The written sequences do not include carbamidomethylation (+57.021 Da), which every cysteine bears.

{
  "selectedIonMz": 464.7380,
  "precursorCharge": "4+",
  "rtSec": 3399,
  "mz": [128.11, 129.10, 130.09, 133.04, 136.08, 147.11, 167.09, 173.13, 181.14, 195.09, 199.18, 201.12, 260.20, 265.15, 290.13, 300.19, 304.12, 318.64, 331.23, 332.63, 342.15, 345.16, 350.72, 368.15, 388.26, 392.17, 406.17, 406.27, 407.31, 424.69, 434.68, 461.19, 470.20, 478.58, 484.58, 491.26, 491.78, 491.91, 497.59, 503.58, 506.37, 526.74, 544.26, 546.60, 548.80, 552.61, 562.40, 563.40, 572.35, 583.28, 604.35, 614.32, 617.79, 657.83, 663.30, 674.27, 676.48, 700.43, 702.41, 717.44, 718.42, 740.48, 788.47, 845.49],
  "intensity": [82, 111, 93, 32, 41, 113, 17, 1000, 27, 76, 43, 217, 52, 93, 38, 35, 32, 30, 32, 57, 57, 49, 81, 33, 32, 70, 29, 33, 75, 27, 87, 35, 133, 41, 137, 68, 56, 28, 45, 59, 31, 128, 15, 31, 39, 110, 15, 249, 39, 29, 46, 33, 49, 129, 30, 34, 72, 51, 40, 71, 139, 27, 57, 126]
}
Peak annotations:
  173.13 a2
  201.12 b2
  484.58 y14+++
  657.83 y13++
  845.49 y8
  147.11 y1
  129.10 y1-H2O
  552.61 y16+++
  130.09 y1-NH3
  195.09 internal-GH
  717.44 y6
  491.26 y4
  503.58 y15+++
  342.15 internal-FGH
  788.47 y7
  491.78 y9++
  260.20 y2
  345.16 internal-ICA
  617.79 b13-H2O++
  604.35 y5
  548.80 y11++
  614.32 y12++
  133.04 imm(C(cam))
  331.23 y3
  167.09 internal-GH-CO
Best match: SIFGHSMGGHGALICALK (firm)
Modifications: only the fixed ones | Precursor error: -0.2 ppm | Explained intensity: 57% | Bonds covered: 15 of 17 | Protein match: S-formylglutathione hydrolase (ESD, P10768) | Position in protein: 144-161 | Species: Homo sapiens | Observed mass: 1854.923 Da

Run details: The sample comes from Homo sapiens. Sample details: strain: HCA2-hTert; material: primary fibroblasts; genotype: ATG7 knockout; treatment: heavy SILAC labeling (13C6 Arg, 13C6 Lys); time: 4 days of labeling; medium: SILAC MEM with 15% dialyzed FBS; setting: confluent quiescent culture. Fragmentation was done with HCD.